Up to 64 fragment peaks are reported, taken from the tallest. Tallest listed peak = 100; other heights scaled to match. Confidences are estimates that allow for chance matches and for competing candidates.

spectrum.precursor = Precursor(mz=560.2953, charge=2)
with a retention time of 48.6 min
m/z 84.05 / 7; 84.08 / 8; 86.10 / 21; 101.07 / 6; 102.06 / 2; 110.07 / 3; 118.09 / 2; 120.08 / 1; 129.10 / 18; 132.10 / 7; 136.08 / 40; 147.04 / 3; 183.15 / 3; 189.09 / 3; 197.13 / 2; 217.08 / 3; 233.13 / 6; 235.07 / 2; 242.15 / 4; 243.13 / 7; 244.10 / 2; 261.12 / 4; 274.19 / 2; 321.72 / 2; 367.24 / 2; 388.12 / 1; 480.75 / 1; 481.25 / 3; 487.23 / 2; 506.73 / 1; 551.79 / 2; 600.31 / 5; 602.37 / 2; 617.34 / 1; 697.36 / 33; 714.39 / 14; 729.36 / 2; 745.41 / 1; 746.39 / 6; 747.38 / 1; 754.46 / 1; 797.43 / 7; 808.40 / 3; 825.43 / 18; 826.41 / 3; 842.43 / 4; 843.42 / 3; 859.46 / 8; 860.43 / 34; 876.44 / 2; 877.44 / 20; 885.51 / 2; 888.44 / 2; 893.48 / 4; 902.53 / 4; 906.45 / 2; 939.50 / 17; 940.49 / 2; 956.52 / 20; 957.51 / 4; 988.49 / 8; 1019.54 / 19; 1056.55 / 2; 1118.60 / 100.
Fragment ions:
mz,ion
132.10,y(1)
859.46,y(7)
956.52,y(8)
261.12,b(2)
860.43,b(7)
988.49,b(8)
242.15,y(2)-H2O
243.13,y(2)-NH3
729.36,y(6)-NH3
939.50,y(8)-NH3
233.13,a(2)
551.79,parent-NH3^2
367.24,PIR internal
487.23,RTND internal
697.36,PIRTND internal
84.05,Imm-Q-NH3
86.10,Imm-L/I
101.07,Imm-Q
136.08,Imm-Y
First choice: YPIRTNDQL
Confidence in the match: confident, 99%
Competing matches: none in contention
Molecular formula: C49H78N14O16 | Theoretical neutral mass: 1118.5720 Da | Precursor mass error: +3.6 ppm | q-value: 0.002 | From protein: Xylosyltransferase 1 (XYLT1, Q86Y38) | Organism: Homo sapiens

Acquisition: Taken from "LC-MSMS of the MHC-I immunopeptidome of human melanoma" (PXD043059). Source organism: Homo sapiens. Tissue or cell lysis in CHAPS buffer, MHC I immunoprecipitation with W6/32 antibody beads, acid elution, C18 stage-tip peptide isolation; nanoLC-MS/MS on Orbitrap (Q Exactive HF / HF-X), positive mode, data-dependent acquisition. Sample details: extract: MHC class I immunoprecipitated peptides. Proteolytic digestion was not part of the sample preparation.